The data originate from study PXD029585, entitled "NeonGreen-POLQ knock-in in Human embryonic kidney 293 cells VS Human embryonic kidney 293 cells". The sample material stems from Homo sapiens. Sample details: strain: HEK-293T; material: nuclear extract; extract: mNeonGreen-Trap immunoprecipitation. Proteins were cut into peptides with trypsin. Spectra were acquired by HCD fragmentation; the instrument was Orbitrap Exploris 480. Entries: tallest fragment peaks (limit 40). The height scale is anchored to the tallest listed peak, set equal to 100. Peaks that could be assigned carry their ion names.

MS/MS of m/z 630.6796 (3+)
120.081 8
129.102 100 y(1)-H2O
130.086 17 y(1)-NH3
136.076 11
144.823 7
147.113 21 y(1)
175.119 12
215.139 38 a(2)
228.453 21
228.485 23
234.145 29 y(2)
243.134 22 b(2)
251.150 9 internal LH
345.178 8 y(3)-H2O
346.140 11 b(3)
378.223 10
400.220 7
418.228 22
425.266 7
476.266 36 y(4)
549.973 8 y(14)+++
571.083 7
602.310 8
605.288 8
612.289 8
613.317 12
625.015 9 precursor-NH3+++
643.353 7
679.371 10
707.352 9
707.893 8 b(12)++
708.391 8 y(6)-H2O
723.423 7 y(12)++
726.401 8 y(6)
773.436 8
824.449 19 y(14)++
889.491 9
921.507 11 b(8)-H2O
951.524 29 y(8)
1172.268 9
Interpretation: LECVKTKHPQLHIESK [99%]
Mods: none
Chemical formula: C83H140N24O24S
Theoretical neutral mass: 1889.0193 Da
Explained intensity: 64%
Bonds covered: 8 of 15
Neutral mass: 1889.017 Da
Stretches of unproven order: L1-E2, K5-H8, P9-Q10, L11-H12, I13-E14